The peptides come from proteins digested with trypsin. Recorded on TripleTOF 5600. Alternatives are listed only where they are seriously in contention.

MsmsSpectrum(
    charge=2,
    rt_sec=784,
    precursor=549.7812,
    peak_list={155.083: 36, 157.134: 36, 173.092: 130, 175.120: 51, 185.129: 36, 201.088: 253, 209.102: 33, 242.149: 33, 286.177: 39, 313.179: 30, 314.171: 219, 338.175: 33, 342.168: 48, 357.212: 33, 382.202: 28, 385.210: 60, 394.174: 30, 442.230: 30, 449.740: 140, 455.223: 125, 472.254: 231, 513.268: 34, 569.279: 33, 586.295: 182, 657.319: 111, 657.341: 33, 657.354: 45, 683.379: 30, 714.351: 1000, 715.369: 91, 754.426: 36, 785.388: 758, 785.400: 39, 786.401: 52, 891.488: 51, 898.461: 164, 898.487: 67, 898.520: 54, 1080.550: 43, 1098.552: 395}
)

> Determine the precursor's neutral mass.
A neutral mass of 1097.548 Da follows from (m/z − 1.00728) × 2.

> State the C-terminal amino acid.
Arginine, symbol R.

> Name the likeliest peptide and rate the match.
AELAGANPAER
Estimated confidence: very high, 99%

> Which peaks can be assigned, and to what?
157.134 → int(LA-CO)
173.092 → a2
175.120 → y1
185.129 → int(LA)
201.088 → b2
242.149 → int(LAG)
286.177 → a3
314.171 → b3
357.212 → a4
385.210 → b4
442.230 → b5
449.740 → y9++
455.223 → y4-NH3
472.254 → y4
513.268 → b6
569.279 → y5-NH3
586.295 → y5
657.341 → y6
714.351 → y7
785.388 → y8
898.487 → y9
1098.552 → precursor

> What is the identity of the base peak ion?
Peak m/z 714.351 -> y7: the last 7 residues (GANPAER), charge 1+.

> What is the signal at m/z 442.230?
The m/z 442.230 peak is b5, meaning the first 5 residues (AELAG), charge 1+.

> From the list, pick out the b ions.
b2, b3, b4, b5 and b6.

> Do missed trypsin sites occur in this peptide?
Missed cleavages: none.